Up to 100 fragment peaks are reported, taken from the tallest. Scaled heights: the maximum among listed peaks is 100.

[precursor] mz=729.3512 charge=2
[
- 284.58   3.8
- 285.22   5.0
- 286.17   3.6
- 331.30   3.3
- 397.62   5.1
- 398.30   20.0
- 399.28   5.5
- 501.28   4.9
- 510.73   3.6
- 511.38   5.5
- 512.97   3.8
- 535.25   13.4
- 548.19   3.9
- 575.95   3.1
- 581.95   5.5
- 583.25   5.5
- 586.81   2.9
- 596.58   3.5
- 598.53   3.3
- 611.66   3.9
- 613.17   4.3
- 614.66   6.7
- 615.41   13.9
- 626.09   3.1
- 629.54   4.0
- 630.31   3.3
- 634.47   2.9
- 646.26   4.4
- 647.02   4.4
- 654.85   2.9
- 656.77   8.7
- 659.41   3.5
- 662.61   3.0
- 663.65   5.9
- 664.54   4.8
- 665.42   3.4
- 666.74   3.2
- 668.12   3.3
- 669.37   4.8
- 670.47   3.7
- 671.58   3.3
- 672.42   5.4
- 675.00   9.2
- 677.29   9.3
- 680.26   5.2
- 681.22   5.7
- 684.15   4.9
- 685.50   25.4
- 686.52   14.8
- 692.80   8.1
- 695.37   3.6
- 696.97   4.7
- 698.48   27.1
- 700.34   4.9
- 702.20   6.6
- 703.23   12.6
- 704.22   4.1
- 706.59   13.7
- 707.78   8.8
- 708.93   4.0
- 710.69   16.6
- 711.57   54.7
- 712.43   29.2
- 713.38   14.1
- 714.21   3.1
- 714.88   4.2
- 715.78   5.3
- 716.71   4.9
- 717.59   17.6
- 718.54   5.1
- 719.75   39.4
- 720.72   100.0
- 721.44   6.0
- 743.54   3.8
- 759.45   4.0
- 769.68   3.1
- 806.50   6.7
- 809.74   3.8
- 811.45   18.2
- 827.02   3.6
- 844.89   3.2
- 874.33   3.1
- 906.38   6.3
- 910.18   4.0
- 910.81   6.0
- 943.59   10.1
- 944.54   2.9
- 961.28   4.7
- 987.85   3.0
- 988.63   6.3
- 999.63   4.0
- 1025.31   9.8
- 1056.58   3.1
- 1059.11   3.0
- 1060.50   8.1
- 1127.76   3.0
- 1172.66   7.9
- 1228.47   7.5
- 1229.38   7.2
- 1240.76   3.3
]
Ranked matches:
* NNGFDVLYHNMK[+6.0201]: 0.99
Elemental formula: C58[13C]6H94N18O19S; Monoisotopic mass: 1456.6865 Da; Precursor mass error: +0.9 ppm; Matched intensity: 28%; Backbone bonds with an ion: 8 of 11; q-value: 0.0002; Observed mass: 1456.688 Da; Residues whose order the peaks leave open: N10-K12
Interpreted peaks: 720.72 = precursor-H2O++, 698.48 = y5, 398.30 = y3, 811.45 = y6, 615.41 = y10++, 535.25 = y4, 1025.31 = y8, 1060.50 = b9, 1172.66 = y9, 906.38 = b8-NH3, 399.28 = y3 M+1, 548.19 = b5

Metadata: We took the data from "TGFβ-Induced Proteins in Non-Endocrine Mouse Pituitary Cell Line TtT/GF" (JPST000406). Derived from Mus musculus. Recorded for this sample: strain: TtT/GF; material: cultured cells; silac mix: vehicle (light) and TGFβ (heavy); fraction: fraction 14. The protease used was trypsin. The experiment used LTQ Orbitrap as its mass spectrometer. Expect fragment mass errors of up to 0.5 m/z.